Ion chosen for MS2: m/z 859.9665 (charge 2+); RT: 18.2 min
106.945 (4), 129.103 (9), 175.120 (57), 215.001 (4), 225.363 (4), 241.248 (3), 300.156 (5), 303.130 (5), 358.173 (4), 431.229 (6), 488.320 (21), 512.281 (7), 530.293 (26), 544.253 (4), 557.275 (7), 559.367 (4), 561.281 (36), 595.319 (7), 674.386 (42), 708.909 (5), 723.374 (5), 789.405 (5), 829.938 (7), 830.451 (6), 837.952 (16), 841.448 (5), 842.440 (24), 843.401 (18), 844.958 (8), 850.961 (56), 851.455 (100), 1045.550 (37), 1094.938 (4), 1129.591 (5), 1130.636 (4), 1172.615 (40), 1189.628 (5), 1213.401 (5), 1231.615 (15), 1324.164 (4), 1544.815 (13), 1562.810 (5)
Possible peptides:
1. SAGSKVPFRDGELTVR	confident
Mods: none | Formula: C74H123N23O24 | Precursor mass error: +4.3 ppm | Share of listed intensity explained: 71% | Protein: Aspartate-semialdehyde dehydrogenase (asd, Q726Q8) | Taxon: Nitratidesulfovibrio vulgaris | Measured neutral mass: 1717.918 Da | Order not fixed by the main ion series: S1-S4, P7-R9, G11-E12, L13-T14
Matched peaks: y1 175.12 | y4 488.32 | y6 674.39 | y7 789.41 | y10 1189.63 | y10++ 595.32 | y12++ 708.91 | b4 303.13 | b5 431.23 | b6 530.29 | b10 1045.55 | b12 1231.62 | b14++ 723.37 | b15 1544.82 | y10-NH3 1172.62 | b6-H2O 512.28 | precursor-H2O++ 850.96 | precursor-NH3++ 851.46 | int(GEL) 300.16

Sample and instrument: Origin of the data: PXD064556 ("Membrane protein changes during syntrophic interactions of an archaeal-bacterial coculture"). Organisms in this study: Nitratidesulfovibrio vulgaris str. Hildenborough and Methanococcus maripaludis S2. Sample details: material: whole cells; medium: CCMA medium, anaerobic, 37 °C; time: stationary phase. Protein digestion was performed with trypsin. Note that the data were acquired on Orbitrap Exploris 480 with HCD fragmentation.